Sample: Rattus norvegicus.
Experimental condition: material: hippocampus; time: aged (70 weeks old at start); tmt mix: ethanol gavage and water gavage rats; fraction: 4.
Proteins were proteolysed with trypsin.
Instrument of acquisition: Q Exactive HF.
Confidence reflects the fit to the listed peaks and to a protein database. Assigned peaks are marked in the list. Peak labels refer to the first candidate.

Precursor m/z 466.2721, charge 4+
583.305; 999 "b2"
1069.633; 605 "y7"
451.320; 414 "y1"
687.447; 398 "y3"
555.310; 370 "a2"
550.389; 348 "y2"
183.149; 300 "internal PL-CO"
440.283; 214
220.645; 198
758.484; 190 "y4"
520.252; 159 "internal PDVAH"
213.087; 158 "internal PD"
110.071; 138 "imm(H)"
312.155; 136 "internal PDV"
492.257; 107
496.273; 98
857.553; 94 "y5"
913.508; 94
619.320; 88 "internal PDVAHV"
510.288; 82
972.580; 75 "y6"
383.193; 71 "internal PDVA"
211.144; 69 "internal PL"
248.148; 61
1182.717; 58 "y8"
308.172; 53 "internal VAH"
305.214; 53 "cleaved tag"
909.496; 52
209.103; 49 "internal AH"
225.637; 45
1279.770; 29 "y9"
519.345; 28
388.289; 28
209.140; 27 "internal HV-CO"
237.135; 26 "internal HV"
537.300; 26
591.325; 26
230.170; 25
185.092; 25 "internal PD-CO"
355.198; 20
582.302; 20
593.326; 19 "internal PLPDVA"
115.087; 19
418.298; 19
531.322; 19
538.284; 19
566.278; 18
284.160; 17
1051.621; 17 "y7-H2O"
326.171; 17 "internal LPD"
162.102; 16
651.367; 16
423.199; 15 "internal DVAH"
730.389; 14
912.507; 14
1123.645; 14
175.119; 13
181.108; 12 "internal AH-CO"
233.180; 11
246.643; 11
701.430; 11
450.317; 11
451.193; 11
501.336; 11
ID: (tmtpro)-DYPLPDVAHVK(tmtpro) (confidence 0.99)
Mods: a TMTpro tag on the N-terminus and a TMTpro tag on K11
Molecular formula: C74[13C]14H138N16[15N]4O23
Calculated mass: 1861.0595 Da
Precursor error: -0.1 ppm
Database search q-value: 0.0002
Source protein: Cytochrome c oxidase subunit 4 isoform 1, mitochondrial (Cox4i1, P10888)
Protein positions: 43-53
Protein's organism: Rattus norvegicus
Stretches of unproven order: D1-Y2